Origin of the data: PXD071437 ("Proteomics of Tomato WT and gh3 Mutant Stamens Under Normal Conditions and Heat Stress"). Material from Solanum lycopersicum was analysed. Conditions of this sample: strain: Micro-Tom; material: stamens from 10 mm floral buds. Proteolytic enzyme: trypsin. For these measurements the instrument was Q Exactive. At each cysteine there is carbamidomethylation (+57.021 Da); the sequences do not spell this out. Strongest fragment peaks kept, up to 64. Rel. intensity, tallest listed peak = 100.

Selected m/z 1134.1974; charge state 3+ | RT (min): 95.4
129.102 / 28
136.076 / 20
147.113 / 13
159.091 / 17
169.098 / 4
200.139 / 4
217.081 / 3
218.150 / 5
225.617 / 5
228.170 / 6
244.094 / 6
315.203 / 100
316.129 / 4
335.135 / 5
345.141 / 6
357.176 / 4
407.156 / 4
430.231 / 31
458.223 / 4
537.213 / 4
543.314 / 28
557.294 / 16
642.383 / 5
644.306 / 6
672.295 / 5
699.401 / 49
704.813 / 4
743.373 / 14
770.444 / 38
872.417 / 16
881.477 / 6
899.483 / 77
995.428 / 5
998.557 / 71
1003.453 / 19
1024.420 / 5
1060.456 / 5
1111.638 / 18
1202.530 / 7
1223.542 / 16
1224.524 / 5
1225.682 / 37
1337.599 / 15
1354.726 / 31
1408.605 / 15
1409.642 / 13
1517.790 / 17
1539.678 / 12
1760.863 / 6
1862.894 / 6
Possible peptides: {"VKEAEWEMGYNAMTDQYENLVEAGVIDPAK": 0.99}
Modified residues: none
Molecular formula: C149H226N36O51S2
Calculated mass: 3399.5639 Da
Precursor mass error: +1.9 ppm
Share of listed intensity explained: 90%
Backbone bonds with an ion: 24 of 29
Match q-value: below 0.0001
Source protein: RuBisCO large subunit-binding protein subunit alpha, chloroplastic (LOC101266598, A0A3Q7J0I3)
Annotation: 315.203 y3 | 899.483 y9 | 998.557 y10 | 699.401 y7 | 770.444 y8 | 1225.682 y12 | 1354.726 y13 | 430.231 y4 | 129.102 y1-H2O | 543.314 y5 | 136.076 Imm-Y | 1003.453 b8 | 1111.638 y11 | 159.091 Imm-W | 1517.790 y14 | 872.417 b7 | 1223.542 b10 | 557.294 b5 | 1337.599 b11 | 743.373 b6 | 147.113 y1 | 1539.678 b13 | 244.094 int. DQ | 345.141 int. TDQ | 881.477 y9-H2O | 1760.863 y16 | 228.170 b2 | 335.135 int. GYN | 218.150 y2 | 642.383 y6 | 458.223 int. KEAE | 407.156 int. DQY | 316.129 int. EW | 704.813 b12++ | 200.139 y2-H2O | 357.176 int. ENL | 169.098 int. PA | 217.081 int. TD